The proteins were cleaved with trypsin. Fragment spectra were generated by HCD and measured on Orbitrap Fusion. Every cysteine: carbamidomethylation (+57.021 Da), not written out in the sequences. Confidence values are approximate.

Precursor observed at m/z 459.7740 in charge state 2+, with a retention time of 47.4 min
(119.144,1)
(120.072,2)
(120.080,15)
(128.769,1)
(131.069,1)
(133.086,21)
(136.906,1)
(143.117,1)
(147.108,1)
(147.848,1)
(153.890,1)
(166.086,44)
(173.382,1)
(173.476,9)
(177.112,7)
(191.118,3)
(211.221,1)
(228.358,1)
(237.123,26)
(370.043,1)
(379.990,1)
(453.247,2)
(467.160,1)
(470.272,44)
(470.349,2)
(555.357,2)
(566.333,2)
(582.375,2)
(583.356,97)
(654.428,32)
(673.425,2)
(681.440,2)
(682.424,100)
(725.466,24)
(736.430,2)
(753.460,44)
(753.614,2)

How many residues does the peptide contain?
It has 8 residues.

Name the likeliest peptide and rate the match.
RVVDLVAF - confident

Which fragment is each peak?
166.086: y1
237.123: y2
470.272: b4
583.356: b5
682.424: b6
753.460: b7
453.247: b4-NH3
566.333: b5-NH3
736.430: b7-NH3
555.357: a5
654.428: a6
725.466: a7
120.080: imm. F

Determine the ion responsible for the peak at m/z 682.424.
That's b6 at m/z 682.424, in other words the first 6 residues (RVVDLV), charge 1+.

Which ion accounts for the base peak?
Ion: b6. m/z: 682.424. Corresponds to the first 6 residues (RVVDLV), charge 1+.

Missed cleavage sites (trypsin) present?
Yes: after R1 (1 in all).

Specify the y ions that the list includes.
y1 and y2.